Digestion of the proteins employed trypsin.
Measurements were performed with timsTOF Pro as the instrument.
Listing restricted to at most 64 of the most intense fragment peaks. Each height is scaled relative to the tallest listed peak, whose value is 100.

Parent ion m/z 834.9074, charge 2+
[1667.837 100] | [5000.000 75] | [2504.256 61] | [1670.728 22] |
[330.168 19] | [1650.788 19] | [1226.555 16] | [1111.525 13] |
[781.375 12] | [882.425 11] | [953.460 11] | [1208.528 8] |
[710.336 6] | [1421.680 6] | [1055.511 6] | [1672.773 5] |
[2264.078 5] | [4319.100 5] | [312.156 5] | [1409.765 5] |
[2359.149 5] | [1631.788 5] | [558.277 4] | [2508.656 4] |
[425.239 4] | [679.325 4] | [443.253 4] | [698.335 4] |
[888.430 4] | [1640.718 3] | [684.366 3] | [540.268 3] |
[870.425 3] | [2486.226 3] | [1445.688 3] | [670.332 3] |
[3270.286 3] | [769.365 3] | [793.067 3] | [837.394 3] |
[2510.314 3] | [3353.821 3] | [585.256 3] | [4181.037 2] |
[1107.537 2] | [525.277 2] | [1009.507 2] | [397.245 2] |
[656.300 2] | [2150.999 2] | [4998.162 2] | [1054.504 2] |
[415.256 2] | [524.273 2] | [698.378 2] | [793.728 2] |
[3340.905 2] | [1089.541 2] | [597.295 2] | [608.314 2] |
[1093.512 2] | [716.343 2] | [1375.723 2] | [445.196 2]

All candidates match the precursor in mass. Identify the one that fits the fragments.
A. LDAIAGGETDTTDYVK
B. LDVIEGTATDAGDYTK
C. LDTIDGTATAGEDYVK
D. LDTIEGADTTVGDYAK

It's C: LDTIDGTATAGEDYVK. Count the b and y ions that match: 1 for A, 0 for B, 14 for C and 4 for D.

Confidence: 99%
Ions assigned:
330.168 b3
1226.555 y12
1111.525 y11
781.375 y7
882.425 y8
953.460 y9
1208.528 y12-H2O
710.336 y6
312.156 b3-H2O
558.277 b5
425.239 b4-H2O
443.253 b4
698.335 b7-H2O
888.430 b9
540.268 b5-H2O
870.425 b9-H2O
670.332 y13 2+
769.365 b8-H2O
1054.504 y10
415.256 a4
524.273 y4
597.295 b6-H2O
1093.512 y11-H2O
716.343 b7
445.196 int. DTID